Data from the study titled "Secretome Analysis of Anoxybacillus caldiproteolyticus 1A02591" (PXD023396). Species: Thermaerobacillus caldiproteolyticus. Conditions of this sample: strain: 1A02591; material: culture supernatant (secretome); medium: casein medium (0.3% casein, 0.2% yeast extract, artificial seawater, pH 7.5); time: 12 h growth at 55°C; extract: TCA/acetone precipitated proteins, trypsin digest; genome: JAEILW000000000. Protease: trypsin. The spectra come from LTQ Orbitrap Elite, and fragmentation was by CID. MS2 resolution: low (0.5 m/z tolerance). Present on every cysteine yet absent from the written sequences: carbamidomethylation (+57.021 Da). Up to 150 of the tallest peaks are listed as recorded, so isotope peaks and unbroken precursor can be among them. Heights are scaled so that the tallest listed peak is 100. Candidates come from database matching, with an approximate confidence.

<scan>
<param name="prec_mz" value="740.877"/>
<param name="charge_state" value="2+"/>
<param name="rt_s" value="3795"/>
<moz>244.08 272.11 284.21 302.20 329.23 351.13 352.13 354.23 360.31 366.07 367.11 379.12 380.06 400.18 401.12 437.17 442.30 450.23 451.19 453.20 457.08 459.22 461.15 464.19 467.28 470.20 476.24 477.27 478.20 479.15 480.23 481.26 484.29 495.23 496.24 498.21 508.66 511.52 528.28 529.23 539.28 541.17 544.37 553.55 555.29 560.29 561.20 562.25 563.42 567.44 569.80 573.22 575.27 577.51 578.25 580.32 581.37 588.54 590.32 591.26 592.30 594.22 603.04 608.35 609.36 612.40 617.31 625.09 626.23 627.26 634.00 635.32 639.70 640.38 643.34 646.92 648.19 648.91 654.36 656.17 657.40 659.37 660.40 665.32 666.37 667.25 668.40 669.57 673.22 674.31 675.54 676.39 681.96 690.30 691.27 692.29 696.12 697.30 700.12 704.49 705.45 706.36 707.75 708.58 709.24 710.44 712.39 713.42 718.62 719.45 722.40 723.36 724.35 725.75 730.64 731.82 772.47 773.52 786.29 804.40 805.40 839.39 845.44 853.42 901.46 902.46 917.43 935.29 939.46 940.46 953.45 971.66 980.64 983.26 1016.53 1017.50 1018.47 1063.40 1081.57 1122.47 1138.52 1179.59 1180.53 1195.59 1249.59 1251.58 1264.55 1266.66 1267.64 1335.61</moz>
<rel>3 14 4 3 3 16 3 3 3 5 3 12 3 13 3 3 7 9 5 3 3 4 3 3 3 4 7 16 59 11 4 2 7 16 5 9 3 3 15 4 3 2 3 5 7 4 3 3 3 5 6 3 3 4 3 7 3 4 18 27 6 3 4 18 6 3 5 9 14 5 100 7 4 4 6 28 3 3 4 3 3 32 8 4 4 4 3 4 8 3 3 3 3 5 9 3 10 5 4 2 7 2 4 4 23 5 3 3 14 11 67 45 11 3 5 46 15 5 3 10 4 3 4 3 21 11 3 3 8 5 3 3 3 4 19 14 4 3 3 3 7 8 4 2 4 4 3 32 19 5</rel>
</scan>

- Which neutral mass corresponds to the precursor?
  Using (m/z − 1.00728) × 2, the mass is 1479.739 Da.

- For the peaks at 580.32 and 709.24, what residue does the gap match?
  The gap equals 128.92 and corresponds to glutamate (E), which has a residue mass of 129.04.

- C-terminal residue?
  R = arginine.

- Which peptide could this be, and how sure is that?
  TISYDELMQKPR (99%)

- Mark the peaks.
  272.11: y2; 400.18: y3; 528.28: y4; 659.37: y5; 772.47: y6; 901.46: y7; 1016.53: y8; 1179.59: y9; 590.32: y9++; 1266.66: y10; 634.00: y10++; 302.20: b3; 580.32: b5; 709.24: b6; 953.45: b8; 1249.59: y10-NH3; 284.21: b3-H2O; 691.27: b6-H2O; 804.40: b7-H2O; 1063.40: b9-H2O; 437.17: a4; 731.82: p-H2O++; 401.12: y3 13C; 529.23: y4 13C; 581.37: b5 13C; 660.40: y5 13C; 692.29: b6-H2O 13C; 773.52: y6 13C; 805.40: b7-H2O 13C; 902.46: y7 13C; 1017.50: y8 13C; 1180.53: y9 13C; 1267.64: y10 13C